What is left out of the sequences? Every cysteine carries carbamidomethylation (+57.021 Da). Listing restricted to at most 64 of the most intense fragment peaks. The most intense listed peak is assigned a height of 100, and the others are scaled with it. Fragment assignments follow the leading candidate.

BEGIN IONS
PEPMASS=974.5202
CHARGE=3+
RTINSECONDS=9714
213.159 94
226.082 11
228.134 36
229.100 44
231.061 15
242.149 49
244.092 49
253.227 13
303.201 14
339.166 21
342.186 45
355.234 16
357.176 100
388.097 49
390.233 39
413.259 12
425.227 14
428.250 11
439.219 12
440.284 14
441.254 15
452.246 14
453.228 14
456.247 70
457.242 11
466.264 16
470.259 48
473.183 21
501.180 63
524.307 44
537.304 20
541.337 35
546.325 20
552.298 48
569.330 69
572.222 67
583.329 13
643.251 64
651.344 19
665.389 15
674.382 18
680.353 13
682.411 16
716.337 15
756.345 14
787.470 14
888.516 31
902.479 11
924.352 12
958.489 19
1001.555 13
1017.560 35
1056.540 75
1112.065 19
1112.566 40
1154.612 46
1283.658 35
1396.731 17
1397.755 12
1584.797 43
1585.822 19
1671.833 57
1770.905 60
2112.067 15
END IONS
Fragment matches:
b_2: 213.159
int EN-H2O: 226.082
int NI: 228.134
int PM: 229.100
int LQ: 242.149
int EN: 244.092
y_3: 303.201
int LEN-H2O: 339.166
int PMI: 342.186
int ILQ: 355.234
int LEN: 357.176
y_4: 390.233
a_4: 428.250
b_4-NH3: 439.219
int PMIV: 441.254
b_4: 456.247
int LENI: 470.259
a_5: 541.337
y_6: 546.325
b_5-NH3: 552.298
b_5: 569.330
b_6-NH3: 665.389
y_7: 674.382
b_6: 682.411
y_8: 787.470
y_9: 888.516
y_10: 1017.560
y_20++: 1056.540
y_21-NH3++: 1112.065
y_21-NH3++ M+1: 1112.566
y_11: 1154.612
y_12: 1283.658
y_13: 1396.731
y_15: 1584.797
y_16: 1671.833
y_17: 1770.905
y_20: 2112.067
Suggested sequence: VLENILQPMIVSGMLEHETIQGVSGVK, 99%
Mass error: -0.5 ppm; Explained intensity: 69%; Protein's organism: Mus musculus; Measured neutral mass: 2920.539 Da; Stretches of unproven order: V1-L2, E3-N4, P8-I10, G13-M14, G22-V23, G25-K27

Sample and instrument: The biological material was derived from Mus musculus. Conditions of this sample: material: whole brain lysate immunoprecipitate; treatment: anti-Gαo IP, GDP; dose: 100 µM nucleotide; extract: gel plug in-gel tryptic digest. The digest was prepared with trypsin. The instrument used was Q Exactive Plus.